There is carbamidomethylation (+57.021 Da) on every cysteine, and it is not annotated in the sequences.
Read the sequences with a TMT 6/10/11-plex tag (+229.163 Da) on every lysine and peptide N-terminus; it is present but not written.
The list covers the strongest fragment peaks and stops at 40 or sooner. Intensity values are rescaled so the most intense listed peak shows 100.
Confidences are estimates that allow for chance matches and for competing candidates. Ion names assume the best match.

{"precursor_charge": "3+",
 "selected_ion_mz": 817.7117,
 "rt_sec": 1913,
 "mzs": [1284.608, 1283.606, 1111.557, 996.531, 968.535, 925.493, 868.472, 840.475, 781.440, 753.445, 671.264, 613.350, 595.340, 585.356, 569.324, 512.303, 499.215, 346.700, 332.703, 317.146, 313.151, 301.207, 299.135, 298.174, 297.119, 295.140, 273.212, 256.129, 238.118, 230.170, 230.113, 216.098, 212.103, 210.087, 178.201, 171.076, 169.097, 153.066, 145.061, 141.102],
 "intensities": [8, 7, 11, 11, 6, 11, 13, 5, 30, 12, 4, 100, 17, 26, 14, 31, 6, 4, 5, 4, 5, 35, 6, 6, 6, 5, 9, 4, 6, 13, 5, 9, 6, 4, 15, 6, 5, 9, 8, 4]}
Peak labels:
* 613.350 = b4
* 301.207 = b1
* 512.303 = b3
* 781.440 = b6
* 585.356 = a4
* 595.340 = b4-H2O
* 868.472 = b7
* 230.170 = whole tag
* 753.445 = a6
* 925.493 = b8
* 996.531 = b9
* 216.098 = int(NT)
* 273.212 = a1
* 145.061 = int(SG)
* 212.103 = int(PN)
* 238.118 = int(PAS-H2O)
* 968.535 = a9
* 299.135 = int(SQT-H2O)
* 230.113 = int(QT)
* 169.097 = int(PA)
* 313.151 = int(PNT)
* 840.475 = a7
* 295.140 = int(PNT-H2O)
* 141.102 = int(PA-CO)
* 256.129 = int(PAS)
* 317.146 = int(SQT)
Possible peptides:
1. APNTPASGANGDGSMSQTQSGSTV - 90%
Modifications: only the fixed ones
Formula: C94[13C]4H160N29[15N]O41S
Calculated monoisotopic mass: 2450.1182 Da
Precursor mass error: -2.0 ppm
Explained intensity: 79%
Protein match: Protease 1 (P15636)
Species: Achromobacter lyticus
Measured neutral mass: 2450.113 Da
Cleavage: one end was not made by the enzyme

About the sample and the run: The sample is from Mus musculus. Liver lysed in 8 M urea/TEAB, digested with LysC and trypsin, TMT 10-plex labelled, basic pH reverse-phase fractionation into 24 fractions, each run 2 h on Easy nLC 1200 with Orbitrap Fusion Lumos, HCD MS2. Sample conditions: run type: fraction series; material: liver; genotype: Hlcs floxed; time: 24 h fasted; tmt mix: eGFP-injected control and iCre-injected Hlcs liver knockout; fraction: 18. Digestion was done with trypsin. Acquisition: HCD on Orbitrap Fusion Lumos.